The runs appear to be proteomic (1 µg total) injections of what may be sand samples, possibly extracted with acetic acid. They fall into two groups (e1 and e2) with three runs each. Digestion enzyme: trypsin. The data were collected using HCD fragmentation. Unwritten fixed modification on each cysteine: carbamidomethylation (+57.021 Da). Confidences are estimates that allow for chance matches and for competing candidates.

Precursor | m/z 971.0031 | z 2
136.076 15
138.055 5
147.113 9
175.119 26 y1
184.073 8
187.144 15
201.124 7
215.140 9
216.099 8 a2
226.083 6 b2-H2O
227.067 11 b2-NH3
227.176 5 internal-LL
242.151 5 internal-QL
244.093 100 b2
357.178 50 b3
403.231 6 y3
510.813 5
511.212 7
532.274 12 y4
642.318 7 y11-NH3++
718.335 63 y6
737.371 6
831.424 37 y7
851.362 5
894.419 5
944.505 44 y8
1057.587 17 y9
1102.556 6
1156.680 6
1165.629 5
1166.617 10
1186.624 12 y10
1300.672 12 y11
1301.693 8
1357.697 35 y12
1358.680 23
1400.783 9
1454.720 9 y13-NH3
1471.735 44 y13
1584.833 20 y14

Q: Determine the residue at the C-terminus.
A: The residue is arginine (R).

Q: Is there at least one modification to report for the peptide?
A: None.

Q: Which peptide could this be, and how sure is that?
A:
1. DQLLNGNEILIGEELDR | 99%